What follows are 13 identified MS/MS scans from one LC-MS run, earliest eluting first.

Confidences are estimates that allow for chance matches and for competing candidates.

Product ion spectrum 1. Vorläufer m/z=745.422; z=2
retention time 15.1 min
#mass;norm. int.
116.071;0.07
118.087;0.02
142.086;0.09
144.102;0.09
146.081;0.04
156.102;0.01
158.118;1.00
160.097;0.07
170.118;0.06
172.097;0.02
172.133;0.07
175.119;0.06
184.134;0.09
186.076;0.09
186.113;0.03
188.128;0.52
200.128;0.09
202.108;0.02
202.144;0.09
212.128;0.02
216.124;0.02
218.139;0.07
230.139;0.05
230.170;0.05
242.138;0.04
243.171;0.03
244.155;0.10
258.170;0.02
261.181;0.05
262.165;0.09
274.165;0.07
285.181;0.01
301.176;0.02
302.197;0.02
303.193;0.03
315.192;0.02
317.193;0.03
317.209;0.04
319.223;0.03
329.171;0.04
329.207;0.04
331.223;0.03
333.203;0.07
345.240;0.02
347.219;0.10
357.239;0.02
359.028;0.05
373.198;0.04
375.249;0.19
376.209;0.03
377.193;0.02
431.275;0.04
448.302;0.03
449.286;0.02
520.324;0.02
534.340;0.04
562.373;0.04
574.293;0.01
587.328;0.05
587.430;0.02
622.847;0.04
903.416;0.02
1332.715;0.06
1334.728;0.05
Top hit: (tmt)-K(tmt)EAEQEAAR (probable)
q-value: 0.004
From protein: Plectin (Plec, Q9QXS1)
Taxon: Mus musculus
Ion assignments: y1 = 175.119, y3 = 317.193, y5 = 574.293, y8 = 903.416, b1 = 587.430, b6^2 = 587.328, b7^2 = 622.847, whole tag = 230.170

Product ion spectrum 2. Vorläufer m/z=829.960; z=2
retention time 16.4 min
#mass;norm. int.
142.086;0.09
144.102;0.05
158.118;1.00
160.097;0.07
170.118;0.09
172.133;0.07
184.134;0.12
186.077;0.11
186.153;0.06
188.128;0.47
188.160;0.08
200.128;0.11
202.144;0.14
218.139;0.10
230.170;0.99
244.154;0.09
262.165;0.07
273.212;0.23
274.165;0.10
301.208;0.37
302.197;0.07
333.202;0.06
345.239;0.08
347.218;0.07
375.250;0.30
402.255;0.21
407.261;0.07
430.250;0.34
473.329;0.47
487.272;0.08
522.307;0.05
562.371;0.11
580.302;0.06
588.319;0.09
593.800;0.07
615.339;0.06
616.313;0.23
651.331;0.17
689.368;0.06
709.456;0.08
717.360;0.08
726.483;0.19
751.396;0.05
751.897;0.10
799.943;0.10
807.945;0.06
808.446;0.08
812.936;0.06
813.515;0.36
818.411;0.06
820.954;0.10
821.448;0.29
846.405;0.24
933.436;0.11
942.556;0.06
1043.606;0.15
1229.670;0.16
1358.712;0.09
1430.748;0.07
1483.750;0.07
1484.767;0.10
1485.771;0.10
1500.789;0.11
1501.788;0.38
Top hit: (tmt)-AEGETESPRPK(tmt) (confident)
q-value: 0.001
From protein: Insulin-induced gene 2 protein (Insig2, Q91WG1)
Taxon: Mus musculus
Ion assignments: y2 = 473.329, y4 = 726.483, y5 = 813.515, y5^2 = 407.261, y6 = 942.556, y7 = 1043.606, y7^2 = 522.307, y9 = 1229.670, y9^2 = 615.339, y10 = 1358.712, b1 = 301.208, b2 = 430.250, b3 = 487.272, b4 = 616.313, b5 = 717.360, b6 = 846.405, b7 = 933.436, b9^2 = 593.800, y4-NH3 = 709.456, a1 = 273.212, a2 = 402.255, a4 = 588.319, a5 = 689.368, a6 = 818.411, precursor-H2O^2 = 820.954, precursor-NH3^2 = 821.448, whole tag = 230.170

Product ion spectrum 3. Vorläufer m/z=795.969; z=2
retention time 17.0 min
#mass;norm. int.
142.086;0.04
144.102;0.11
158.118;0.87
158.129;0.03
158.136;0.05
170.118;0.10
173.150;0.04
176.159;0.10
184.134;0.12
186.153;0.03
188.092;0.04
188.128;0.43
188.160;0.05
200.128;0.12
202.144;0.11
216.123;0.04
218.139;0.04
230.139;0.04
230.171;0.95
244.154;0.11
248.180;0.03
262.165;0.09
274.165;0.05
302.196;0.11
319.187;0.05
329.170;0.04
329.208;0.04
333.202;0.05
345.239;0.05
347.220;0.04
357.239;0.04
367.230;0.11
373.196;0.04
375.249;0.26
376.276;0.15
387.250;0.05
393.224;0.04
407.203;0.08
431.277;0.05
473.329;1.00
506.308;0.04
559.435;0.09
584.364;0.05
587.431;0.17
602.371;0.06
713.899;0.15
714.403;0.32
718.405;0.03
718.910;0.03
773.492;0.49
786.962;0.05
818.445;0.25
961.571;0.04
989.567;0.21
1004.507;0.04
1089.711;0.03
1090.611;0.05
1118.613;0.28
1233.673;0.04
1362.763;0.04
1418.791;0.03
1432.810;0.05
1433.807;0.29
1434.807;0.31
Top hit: (tmt)-K(tmt)ADSEEPK(tmt) (confident)
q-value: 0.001
From protein: Nuclear pore complex protein Nup153 (Nup153, E9Q3G8)
Taxon: Mus musculus
Ion assignments: y1 = 376.276, y2 = 473.329, y3 = 602.371, y5 = 818.445, y7 = 1004.507, b1 = 587.431, b3 = 773.492, b5 = 989.567, b6 = 1118.613, y3-H2O = 584.364, a1 = 559.435, a5 = 961.571, a6 = 1090.611, precursor-H2O^2 = 786.962, whole tag = 230.171

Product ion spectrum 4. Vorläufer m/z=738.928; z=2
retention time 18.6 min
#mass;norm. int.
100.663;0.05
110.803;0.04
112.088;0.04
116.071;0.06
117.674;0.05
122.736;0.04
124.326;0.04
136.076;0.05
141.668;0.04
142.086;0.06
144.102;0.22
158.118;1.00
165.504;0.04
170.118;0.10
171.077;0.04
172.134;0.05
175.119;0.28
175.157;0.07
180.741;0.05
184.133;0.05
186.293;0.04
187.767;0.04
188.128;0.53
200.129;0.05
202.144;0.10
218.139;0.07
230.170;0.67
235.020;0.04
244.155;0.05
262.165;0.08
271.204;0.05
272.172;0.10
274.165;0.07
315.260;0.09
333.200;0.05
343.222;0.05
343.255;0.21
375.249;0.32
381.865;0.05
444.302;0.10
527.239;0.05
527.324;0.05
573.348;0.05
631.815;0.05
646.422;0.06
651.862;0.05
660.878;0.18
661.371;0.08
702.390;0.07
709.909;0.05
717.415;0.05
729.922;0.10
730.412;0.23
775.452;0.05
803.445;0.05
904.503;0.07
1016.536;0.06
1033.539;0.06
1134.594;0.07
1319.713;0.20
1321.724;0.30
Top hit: (tmt)-LTEEEK(tmt)NR (confident)
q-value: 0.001
From protein: Alpha-S2-casein (CSN1S2, P02663)
Taxon: Bos taurus
Ion assignments: y1 = 175.119, y3 = 646.422, y4 = 775.452, y5 = 904.503, y6 = 1033.539, y7 = 1134.594, b1 = 343.255, b2 = 444.302, b3 = 573.348, b4 = 702.390, b7^2 = 651.862, y6-NH3 = 1016.536, a1 = 315.260, precursor-H2O^2 = 729.922, precursor-NH3^2 = 730.412, Imm-R-NH3 = 112.088, whole tag = 230.170

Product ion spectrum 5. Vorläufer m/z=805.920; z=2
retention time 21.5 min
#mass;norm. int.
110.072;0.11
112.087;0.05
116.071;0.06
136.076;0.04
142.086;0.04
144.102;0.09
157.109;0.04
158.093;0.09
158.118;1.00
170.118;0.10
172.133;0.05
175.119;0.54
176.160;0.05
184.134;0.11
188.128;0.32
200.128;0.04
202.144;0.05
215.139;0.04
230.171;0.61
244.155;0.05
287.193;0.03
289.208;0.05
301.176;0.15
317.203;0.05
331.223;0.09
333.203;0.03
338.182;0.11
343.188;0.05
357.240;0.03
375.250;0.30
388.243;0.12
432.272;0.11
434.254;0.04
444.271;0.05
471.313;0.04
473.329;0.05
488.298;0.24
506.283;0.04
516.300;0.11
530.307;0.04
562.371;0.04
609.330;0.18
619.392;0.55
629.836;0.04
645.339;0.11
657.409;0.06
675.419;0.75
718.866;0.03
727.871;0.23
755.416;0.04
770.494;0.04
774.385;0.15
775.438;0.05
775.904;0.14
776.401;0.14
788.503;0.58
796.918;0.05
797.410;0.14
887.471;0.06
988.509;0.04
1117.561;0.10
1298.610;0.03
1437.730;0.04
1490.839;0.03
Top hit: (tmt)-SAQEEITEYRR (confident)
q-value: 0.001
From protein: Neurofilament heavy polypeptide (Nefh, P19246)
Taxon: Mus musculus
Ion assignments: y1 = 175.119, y2 = 331.223, b1 = 317.203, b2 = 388.243, b3 = 516.300, b4 = 645.339, b5 = 774.385, b6 = 887.471, b7 = 988.509, b8 = 1117.561, b10^2 = 718.866, y1-H2O = 157.109, y1-NH3 = 158.093, a1 = 289.208, precursor-H2O^2 = 796.918, precursor-NH3^2 = 797.410, Imm-R-NH3 = 112.087, Imm-Y = 136.076, whole tag = 230.171

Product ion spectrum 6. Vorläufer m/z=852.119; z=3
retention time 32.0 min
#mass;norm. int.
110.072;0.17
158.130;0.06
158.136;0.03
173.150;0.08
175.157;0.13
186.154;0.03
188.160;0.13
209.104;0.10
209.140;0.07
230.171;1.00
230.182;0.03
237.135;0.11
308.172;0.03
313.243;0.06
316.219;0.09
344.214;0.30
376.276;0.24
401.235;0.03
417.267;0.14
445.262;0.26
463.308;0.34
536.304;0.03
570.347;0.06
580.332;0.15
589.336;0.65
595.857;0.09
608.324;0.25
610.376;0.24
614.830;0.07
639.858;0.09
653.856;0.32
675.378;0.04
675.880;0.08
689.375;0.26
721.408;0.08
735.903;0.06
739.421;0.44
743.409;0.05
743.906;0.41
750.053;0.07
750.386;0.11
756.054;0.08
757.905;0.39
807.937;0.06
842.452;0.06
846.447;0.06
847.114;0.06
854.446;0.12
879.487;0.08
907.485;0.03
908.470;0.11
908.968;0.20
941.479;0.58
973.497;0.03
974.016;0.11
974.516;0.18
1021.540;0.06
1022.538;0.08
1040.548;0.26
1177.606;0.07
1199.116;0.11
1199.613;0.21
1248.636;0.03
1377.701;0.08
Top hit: (tmt)-NTYPK(tmt)DEAHVSDEFSK(tmt) (confident)
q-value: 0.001
From protein: Reticulon-4 (Rtn4, Q99P72)
Taxon: Mus musculus
Ion assignments: y1 = 376.276, y2 = 463.308, y3 = 610.376, y4 = 739.421, y5 = 854.446, y6 = 941.479, y7 = 1040.548, y8 = 1177.606, y9 = 1248.636, y13^2 = 974.016, b1 = 344.214, b2 = 445.262, b3 = 608.324, b6^2 = 589.336, b7^2 = 653.856, b8^2 = 689.375, b9^2 = 757.905, b12^2 = 908.470, y4-H2O = 721.408, y7-H2O = 1022.538, a1 = 316.219, a2 = 417.267, a3 = 580.332, precursor-NH3^3 = 846.447, int AH = 209.104, int HV-CO = 209.140, int HV = 237.135, int AHV = 308.172, int PK(tmt)D = 570.347, int PK(tmt)DEAH = 907.485, Imm-H = 110.072, whole tag = 230.171, b12^2+i = 908.968, y13^2+i = 974.516

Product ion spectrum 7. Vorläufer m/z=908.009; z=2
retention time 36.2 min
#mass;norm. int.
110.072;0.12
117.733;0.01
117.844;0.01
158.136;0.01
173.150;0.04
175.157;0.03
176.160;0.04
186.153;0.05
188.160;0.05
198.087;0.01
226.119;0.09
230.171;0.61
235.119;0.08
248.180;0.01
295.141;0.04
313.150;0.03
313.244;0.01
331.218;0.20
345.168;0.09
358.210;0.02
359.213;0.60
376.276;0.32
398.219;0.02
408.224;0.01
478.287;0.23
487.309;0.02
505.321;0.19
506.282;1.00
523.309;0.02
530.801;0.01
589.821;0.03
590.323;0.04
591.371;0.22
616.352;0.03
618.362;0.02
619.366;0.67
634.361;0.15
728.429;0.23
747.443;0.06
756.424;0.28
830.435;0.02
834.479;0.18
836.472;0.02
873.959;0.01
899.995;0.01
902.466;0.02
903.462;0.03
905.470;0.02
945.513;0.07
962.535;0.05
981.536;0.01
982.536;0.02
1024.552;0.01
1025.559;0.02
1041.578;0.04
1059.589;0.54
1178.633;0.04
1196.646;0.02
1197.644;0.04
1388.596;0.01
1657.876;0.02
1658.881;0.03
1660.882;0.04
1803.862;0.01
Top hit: (tmt)-EFIHPQSIEEK(tmt) (confident)
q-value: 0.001
From protein: Arginyl-tRNA--protein transferase 1 (Ate1, Q9Z2A5)
Taxon: Mus musculus
Ion assignments: y1 = 376.276, y2 = 505.321, y3 = 634.361, y4 = 747.443, y5 = 834.479, y6 = 962.535, y7 = 1059.589, y8 = 1196.646, b1 = 359.213, b2 = 506.282, b3 = 619.366, b4 = 756.424, b6 = 981.536, y2-H2O = 487.309, y3-H2O = 616.352, y6-NH3 = 945.513, y7-H2O = 1041.578, y8-H2O = 1178.633, y8-H2O^2 = 589.821, a1 = 331.218, a2 = 478.287, a3 = 591.371, a4 = 728.429, int PQ = 226.119, int HP = 235.119, int PQS-H2O = 295.141, int PQS = 313.150, int FIH = 398.219, Imm-H = 110.072, whole tag = 230.171, y8-H2O^2+i = 590.323

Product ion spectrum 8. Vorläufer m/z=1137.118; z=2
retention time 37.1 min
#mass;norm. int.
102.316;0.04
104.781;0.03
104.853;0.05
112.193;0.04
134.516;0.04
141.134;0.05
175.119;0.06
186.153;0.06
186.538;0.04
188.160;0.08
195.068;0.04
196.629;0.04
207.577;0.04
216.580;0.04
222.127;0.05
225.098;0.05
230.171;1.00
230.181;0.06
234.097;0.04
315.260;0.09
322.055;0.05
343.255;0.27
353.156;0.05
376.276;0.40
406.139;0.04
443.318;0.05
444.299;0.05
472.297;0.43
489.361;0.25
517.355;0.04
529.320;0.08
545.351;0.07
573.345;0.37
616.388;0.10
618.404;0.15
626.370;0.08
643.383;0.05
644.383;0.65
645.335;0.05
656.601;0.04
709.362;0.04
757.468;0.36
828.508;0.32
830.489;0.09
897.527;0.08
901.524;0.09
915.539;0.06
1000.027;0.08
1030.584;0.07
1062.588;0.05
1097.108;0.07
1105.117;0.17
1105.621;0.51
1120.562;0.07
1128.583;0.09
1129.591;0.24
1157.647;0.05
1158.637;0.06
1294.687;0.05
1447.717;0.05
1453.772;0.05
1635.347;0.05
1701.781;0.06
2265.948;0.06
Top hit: (tmt)-LETAIASHQQAM(ox)EELK(tmt) (confident)
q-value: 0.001
From protein: CAP-Gly domain-containing linker protein 1 (Clip1, Q922J3)
Taxon: Mus musculus
Ion assignments: y1 = 376.276, y2 = 489.361, y3 = 618.404, b1 = 343.255, b2 = 472.297, b3 = 573.345, b4 = 644.383, b5 = 757.468, b6 = 828.508, b7 = 915.539, y5-CH4SO = 830.489, y6-CH4SO = 901.524, b4-H2O = 626.370, b7-H2O = 897.527, a1 = 315.260, a2 = 444.299, a3 = 545.351, a4 = 616.388, precursor-CH4SO^2 = 1105.117, int SH = 225.098, int SHQ = 353.156, whole tag = 230.171

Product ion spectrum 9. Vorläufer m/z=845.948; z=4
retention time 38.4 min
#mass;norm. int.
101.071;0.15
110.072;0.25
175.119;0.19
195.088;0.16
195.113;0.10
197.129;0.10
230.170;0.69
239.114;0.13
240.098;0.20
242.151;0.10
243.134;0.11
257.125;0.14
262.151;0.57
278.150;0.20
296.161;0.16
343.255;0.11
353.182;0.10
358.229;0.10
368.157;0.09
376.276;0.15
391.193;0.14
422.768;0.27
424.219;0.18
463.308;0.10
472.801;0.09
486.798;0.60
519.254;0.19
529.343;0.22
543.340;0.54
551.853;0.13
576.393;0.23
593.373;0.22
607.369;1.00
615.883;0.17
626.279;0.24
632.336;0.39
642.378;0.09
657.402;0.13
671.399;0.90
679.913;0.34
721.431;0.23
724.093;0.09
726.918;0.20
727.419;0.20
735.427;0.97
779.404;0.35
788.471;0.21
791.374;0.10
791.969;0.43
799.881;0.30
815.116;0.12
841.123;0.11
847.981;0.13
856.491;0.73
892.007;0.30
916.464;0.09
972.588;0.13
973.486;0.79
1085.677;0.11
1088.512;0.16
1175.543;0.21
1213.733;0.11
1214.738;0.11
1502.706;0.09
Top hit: (tmt)-QK(tmt)EQLQQQLEAPPTQSDGHFLQESR (confident)
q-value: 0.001
From protein: Syncoilin (Sync, Q9EPM5)
Taxon: Mus musculus
Ion assignments: y1 = 175.119, y2 = 262.151, y3 = 391.193, y4 = 519.254, y5 = 632.336, y6 = 779.404, y7 = 916.464, y8 = 973.486, y9 = 1088.512, y10 = 1175.543, y14^2 = 799.881, b1 = 358.229, b3^2 = 422.768, b4 = 972.588, b4^2 = 486.798, b5 = 1085.677, b5^2 = 543.340, b6 = 1213.733, b6^2 = 607.369, b7^2 = 671.399, b8^2 = 735.427, b9^2 = 791.969, b10^2 = 856.491, b11^2 = 892.007, y14-NH3^2 = 791.374, b8-NH3^2 = 726.918, b10-NH3^2 = 847.981, int GH = 195.088, int PP = 195.113, int QL = 242.151, int LE = 243.134, int QQ = 257.125, int PPT-H2O = 278.150, int PPT = 296.161, int PPTQ = 424.219, int PPTQSD = 626.279, Imm-Q = 101.071, Imm-H = 110.072, whole tag = 230.170, b8-NH3^2+i = 727.419, b6+i = 1214.738

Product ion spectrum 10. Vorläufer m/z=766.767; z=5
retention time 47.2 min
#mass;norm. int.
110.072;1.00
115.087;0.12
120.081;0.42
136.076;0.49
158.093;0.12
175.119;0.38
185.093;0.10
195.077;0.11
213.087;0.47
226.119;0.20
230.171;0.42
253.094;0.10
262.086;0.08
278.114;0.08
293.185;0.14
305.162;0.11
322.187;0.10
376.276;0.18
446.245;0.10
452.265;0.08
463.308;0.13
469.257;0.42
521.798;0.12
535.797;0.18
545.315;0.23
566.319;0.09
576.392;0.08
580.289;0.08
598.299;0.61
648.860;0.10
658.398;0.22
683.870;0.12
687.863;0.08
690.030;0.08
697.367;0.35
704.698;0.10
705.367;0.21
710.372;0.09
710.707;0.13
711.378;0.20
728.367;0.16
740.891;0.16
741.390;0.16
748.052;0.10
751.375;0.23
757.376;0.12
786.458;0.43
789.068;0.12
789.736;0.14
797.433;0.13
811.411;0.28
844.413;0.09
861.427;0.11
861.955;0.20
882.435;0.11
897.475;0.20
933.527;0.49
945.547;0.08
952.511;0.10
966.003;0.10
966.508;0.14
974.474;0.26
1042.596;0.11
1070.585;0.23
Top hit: (tmt)-ESVLQFHPQANIEAHHDSIM(ox)NPDYNVEFFR (probable)
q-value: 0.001
From protein: SUMO-activating enzyme subunit 2 (Uba2, Q9Z1F9)
Taxon: Mus musculus
Ion assignments: y1 = 175.119, y2 = 322.187, y3 = 469.257, y4 = 598.299, y5 = 697.367, y6 = 811.411, y7 = 974.474, b2 = 446.245, b3 = 545.315, b4 = 658.398, b5 = 786.458, b6 = 933.527, b7 = 1070.585, b7^2 = 535.797, b10^2 = 683.870, b11^2 = 740.891, b12^2 = 797.433, b13^2 = 861.955, b14^2 = 897.475, b15^2 = 966.003, b16^3 = 690.030, b17^3 = 728.367, b18^3 = 757.376, y1-NH3 = 158.093, y2-NH3 = 305.162, y4-H2O = 580.289, a7 = 1042.596, int PD-CO = 185.093, int PD = 213.087, int PQ = 226.119, int HD = 253.094, int M(ox)N = 262.086, int YN = 278.114, Imm-H = 110.072, Imm-F = 120.081, Imm-Y = 136.076, whole tag = 230.171, b11^2+i = 741.390, b15^2+i = 966.508

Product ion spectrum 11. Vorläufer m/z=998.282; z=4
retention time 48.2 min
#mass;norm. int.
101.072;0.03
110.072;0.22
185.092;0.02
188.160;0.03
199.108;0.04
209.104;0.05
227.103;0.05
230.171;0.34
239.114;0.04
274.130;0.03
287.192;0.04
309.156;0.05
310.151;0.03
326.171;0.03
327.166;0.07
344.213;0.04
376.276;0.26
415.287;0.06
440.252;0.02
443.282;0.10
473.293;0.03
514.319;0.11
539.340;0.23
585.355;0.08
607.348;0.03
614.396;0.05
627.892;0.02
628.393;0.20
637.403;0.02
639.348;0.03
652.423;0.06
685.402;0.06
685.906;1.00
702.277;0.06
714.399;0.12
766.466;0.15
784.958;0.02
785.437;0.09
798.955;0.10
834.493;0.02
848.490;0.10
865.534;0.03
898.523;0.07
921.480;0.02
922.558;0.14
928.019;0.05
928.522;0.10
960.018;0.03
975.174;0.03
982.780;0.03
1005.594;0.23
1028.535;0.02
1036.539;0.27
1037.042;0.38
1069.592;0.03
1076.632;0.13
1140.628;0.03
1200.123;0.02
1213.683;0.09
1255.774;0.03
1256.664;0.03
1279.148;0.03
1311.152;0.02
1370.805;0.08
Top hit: (tmt)-GGVAAEALK(tmt)DPEVC(cam)TDPTQLTTHAM(ox)GVNIYK(tmt) (confident)
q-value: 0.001
From protein: Large ribosomal subunit protein mL54 (Mrpl54, Q9CPW3)
Taxon: Mus musculus
Ion assignments: y1 = 376.276, y2 = 539.340, y3 = 652.423, y4 = 766.466, y5 = 865.534, y6 = 922.558, y7 = 1069.592, y8 = 1140.628, y9^2 = 639.348, y15^2 = 960.018, b1 = 287.192, b2 = 344.213, b3 = 443.282, b4 = 514.319, b5 = 585.355, b6 = 714.399, b7 = 785.437, b8 = 898.523, b9 = 1255.774, b9^2 = 628.393, b10 = 1370.805, b10^2 = 685.906, b12^2 = 798.955, b13^2 = 848.490, b16^2 = 1036.539, y7-CH4SO = 1005.594, y8-CH4SO = 1076.632, y9-CH4SO = 1213.683, y9-CH4SO^2 = 607.348, y15-CH4SO^2 = 928.019, a3 = 415.287, int PT = 199.108, int HA = 209.104, int PE = 227.103, int TH = 239.114, int PTQ-H2O = 309.156, int THA = 310.151, int PEV = 326.171, int PTQ = 327.166, int PTQL = 440.252, int K(tmt)D = 473.293, int PEVC(cam)TD = 702.277, Imm-Q = 101.072, Imm-H = 110.072, whole tag = 230.171, y15-CH4SO^2+i = 928.522, b16^2+i = 1037.042

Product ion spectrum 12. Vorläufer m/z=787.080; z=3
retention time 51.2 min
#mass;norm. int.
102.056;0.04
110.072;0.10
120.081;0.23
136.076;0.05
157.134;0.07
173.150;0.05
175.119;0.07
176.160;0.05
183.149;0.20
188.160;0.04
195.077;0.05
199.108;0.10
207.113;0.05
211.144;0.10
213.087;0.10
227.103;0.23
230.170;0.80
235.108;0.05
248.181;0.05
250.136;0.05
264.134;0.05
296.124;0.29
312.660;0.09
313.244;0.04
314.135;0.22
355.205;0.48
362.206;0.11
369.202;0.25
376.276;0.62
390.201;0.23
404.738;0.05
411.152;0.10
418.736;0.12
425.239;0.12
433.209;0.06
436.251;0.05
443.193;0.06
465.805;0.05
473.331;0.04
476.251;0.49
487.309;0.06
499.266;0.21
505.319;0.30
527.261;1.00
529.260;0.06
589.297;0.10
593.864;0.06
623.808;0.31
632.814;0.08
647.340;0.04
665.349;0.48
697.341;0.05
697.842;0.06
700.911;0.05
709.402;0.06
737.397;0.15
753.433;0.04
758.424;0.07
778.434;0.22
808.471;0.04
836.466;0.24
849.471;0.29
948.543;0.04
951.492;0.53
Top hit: (tmt)-C(cam)HPLVDPESFVALC(cam)EK(tmt) (confident)
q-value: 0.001
From protein: von Willebrand factor (Vwf, Q8CIZ8)
Taxon: Mus musculus
Ion assignments: y1 = 376.276, y2 = 505.319, y3 = 665.349, y4 = 778.434, y5 = 849.471, y5^2 = 425.239, y6 = 948.543, b1 = 390.201, b2 = 527.261, b2^2 = 264.134, b3^2 = 312.660, b4 = 737.397, b4^2 = 369.202, b5 = 836.466, b5^2 = 418.736, b6 = 951.492, b6^2 = 476.251, b8^2 = 589.297, b9^2 = 632.814, y2-H2O = 487.309, y3-H2O = 647.340, b9-H2O^2 = 623.808, b10-H2O^2 = 697.341, a1 = 362.206, a2 = 499.266, a4 = 709.402, a5 = 808.471, int PL-CO = 183.149, int PE-CO = 199.108, int SF-CO = 207.113, int PL = 211.144, int DP = 213.087, int PE = 227.103, int SF = 235.108, int PES-H2O = 296.124, int PES = 314.135, Imm-E = 102.056, Imm-H = 110.072, Imm-F = 120.081, whole tag = 230.170, b10-H2O^2+i = 697.842

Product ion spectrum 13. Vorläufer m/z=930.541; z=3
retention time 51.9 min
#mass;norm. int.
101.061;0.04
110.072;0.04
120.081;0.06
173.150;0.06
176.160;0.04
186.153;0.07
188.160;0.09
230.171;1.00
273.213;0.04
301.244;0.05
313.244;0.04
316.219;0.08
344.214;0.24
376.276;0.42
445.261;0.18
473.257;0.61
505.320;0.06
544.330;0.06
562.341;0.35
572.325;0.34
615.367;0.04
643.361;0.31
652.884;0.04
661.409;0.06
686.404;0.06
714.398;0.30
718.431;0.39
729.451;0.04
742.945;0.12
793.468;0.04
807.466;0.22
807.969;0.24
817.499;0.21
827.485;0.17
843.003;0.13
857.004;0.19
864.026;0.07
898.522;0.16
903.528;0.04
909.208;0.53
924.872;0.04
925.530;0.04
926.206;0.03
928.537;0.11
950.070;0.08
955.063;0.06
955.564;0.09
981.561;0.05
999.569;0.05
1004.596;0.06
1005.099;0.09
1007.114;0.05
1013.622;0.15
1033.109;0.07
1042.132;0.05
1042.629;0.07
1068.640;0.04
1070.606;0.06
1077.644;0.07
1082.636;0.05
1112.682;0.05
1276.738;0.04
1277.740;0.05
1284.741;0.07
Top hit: (tmt)-NEVAALTAAGK(tmt)EVM(ox)IVGVGEK(tmt) (confident)
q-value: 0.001
From protein: ATP synthase F(1) complex subunit gamma, mitochondrial (Atp5f1c, Q91VR2)
Taxon: Mus musculus
Ion assignments: y1 = 376.276, y2 = 505.320, y3 = 562.341, y4 = 661.409, y5 = 718.431, y6 = 817.499, b1 = 344.214, b2 = 473.257, b3 = 572.325, b4 = 643.361, b5 = 714.398, b6 = 827.485, b7 = 928.537, b8 = 999.569, b9 = 1070.606, b11^2 = 742.945, b12^2 = 807.466, b13^2 = 857.004, y8-CH4SO = 1013.622, y9-CH4SO = 1112.682, b8-H2O = 981.561, a1 = 316.219, a2 = 445.261, a3 = 544.330, a4 = 615.367, a5 = 686.404, precursor-CH4SO^3 = 909.208, precursor-NH3^3 = 924.872, whole tag = 230.171, b12^2+i = 807.969

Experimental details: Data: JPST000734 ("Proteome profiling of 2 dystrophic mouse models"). The sample originates from Mus musculus. The protease used was trypsin. Data were collected with HCD fragmentation on Q Exactive.